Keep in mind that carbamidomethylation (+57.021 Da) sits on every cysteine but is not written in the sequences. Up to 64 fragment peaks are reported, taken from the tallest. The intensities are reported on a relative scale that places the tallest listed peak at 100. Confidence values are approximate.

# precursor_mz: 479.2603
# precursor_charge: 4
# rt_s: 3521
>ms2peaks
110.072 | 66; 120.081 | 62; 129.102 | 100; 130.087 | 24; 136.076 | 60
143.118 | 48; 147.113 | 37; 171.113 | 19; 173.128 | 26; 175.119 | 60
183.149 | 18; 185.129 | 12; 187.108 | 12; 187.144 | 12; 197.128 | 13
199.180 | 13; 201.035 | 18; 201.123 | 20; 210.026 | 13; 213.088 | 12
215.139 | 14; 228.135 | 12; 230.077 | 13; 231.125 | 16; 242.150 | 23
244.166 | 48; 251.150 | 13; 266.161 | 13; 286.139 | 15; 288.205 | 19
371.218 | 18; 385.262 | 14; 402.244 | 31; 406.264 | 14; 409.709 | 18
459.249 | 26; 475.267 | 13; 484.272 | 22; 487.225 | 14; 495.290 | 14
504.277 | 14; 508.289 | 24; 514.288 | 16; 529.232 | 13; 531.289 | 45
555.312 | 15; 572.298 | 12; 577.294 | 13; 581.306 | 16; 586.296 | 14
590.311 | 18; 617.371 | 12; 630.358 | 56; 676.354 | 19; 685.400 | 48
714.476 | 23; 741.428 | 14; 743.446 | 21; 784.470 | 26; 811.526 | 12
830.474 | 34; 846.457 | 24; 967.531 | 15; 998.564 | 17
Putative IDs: {"KHLEINPDHSIVENLR": "99%"}
Monoisotopic mass: 1913.0119 Da | Precursor error: +0.1 ppm | Intensity explained: 31% | Bonds covered: 11 of 15 | Order not shown by the fragments: K1-H2, L3-E4, I5-N6, P7-D8
Fragment annotation: 110.072 immonium H; 175.119 y1; 266.161 b2; 288.205 y2; 402.244 y3; 475.267 y8-H2O^2; 484.272 y8^2; 508.289 b4; 531.289 y4; 577.294 b10-H2O^2; 581.306 y10-H2O^2; 586.296 b10^2; 590.311 y10^2; 630.358 y5; 743.446 y6; 830.474 y7; 967.531 y8

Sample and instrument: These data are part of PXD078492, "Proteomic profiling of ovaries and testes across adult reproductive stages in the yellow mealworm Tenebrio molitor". Species of origin: Tenebrio molitor. Sample details: material: ovary; time: 1 days post-eclosion. Enzyme used for proteolysis: trypsin. Precursors were fragmented using HCD; instrument: Q Exactive HF.